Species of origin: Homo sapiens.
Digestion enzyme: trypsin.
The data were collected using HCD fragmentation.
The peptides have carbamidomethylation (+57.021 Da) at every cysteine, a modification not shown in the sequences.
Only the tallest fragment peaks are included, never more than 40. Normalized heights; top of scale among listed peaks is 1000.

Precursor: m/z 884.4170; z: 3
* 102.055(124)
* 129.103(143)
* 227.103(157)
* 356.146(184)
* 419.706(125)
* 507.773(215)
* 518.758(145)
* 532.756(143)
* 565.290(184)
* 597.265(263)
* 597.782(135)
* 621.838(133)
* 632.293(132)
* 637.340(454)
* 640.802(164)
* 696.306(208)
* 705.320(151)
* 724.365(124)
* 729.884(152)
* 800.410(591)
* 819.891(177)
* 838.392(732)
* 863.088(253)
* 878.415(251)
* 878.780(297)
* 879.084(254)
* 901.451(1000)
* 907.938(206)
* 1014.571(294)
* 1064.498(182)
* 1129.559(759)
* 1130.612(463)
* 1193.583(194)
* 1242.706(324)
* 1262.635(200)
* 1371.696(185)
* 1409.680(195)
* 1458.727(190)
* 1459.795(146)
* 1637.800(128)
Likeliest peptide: KPGM(ox)FFNPEESELDLTYGNRYK (very likely)
Modified residues: oxidation on M4
Calculated monoisotopic mass: 2650.2374 Da
Explained intensity: 64%
Backbone bonds with an ion: 10 of 21
Organism: Homo sapiens
Observed mass: 2650.229 Da
Residues whose order the peaks leave open: K1-N7, P8-E9, G18-K22
Annotated peaks:
* 102.055(124) [E immonium]
* 129.103(143) [y1-H2O]
* 227.103(157) [PE internal]
* 356.146(184) [PEE internal]
* 419.706(125) [b7++]
* 507.773(215) [y8++]
* 518.758(145) [unassigned]
* 532.756(143) [b9++]
* 565.290(184) [y9++]
* 597.265(263) [b10++]
* 597.782(135) [unassigned]
* 621.838(133) [y10++]
* 632.293(132) [unassigned]
* 637.340(454) [y5]
* 640.802(164) [unassigned]
* 696.306(208) [b12-H2O++]
* 705.320(151) [b12++]
* 724.365(124) [unassigned]
* 729.884(152) [unassigned]
* 800.410(591) [y6]
* 819.891(177) [unassigned]
* 838.392(732) [b7]
* 863.088(253) [precursor-CH4SO+++]
* 878.415(251) [precursor-H2O+++]
* 878.780(297) [unassigned]
* 879.084(254) [unassigned]
* 901.451(1000) [y7]
* 907.938(206) [unassigned]
* 1014.571(294) [unassigned]
* 1064.498(182) [b9]
* 1129.559(759) [y9]
* 1130.612(463) [unassigned]
* 1193.583(194) [unassigned]
* 1242.706(324) [unassigned]
* 1262.635(200) [unassigned]
* 1371.696(185) [y11]
* 1409.680(195) [unassigned]
* 1458.727(190) [y12]
* 1459.795(146) [unassigned]
* 1637.800(128) [unassigned]